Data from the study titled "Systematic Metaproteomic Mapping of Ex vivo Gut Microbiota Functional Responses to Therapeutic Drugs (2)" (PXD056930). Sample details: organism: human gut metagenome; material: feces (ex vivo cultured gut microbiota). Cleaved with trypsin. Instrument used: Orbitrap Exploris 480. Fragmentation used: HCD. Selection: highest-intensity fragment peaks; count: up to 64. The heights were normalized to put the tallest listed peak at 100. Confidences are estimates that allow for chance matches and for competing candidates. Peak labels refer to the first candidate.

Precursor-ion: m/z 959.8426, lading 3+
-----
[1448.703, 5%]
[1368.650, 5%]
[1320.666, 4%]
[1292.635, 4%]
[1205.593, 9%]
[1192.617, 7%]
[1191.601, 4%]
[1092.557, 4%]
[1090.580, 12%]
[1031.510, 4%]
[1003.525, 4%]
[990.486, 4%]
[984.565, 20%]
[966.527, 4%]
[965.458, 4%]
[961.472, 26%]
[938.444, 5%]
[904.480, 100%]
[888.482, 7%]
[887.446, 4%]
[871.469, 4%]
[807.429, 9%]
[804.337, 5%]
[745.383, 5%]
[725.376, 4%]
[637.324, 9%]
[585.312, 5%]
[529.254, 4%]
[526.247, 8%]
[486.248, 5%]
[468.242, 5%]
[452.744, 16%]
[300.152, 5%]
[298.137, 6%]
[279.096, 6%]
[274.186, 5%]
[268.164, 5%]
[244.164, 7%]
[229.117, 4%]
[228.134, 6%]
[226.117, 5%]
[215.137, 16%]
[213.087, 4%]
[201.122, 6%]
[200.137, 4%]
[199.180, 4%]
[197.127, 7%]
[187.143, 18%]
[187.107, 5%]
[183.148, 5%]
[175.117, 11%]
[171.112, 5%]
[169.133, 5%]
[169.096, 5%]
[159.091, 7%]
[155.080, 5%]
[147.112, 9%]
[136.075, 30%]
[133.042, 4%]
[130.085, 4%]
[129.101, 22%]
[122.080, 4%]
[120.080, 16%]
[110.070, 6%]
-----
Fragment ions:
175.117: y1
274.186: y2
637.324: y5
807.429: y7
904.480: y8
452.744: y8++
1090.580: y10
215.137: b2
529.254: b5
984.565: b9
887.446: y8-NH3
938.444: y17-H2O++
197.127: b2-H2O
268.164: b3-H2O
725.376: b7-H2O
187.143: a2
155.080: int PG
169.096: int PA
171.112: int GL
187.107: int SV
201.122: int LS
229.117: int LD
279.096: int DY
298.137: int PAE
526.247: int PAELD
120.080: immonium F
136.075: immonium Y
Best match: TLANETLKIPAELDYDSVPGLSFEVR (90%)
Modified residues: none
Monoisotopic mass: 2876.4808 Da
Cleavages seen: 9 of 25
Stretches of unproven order: T1-L2, A3-E5, T6-I9, P10-D16, S17-V18, G20-L21, S22-E24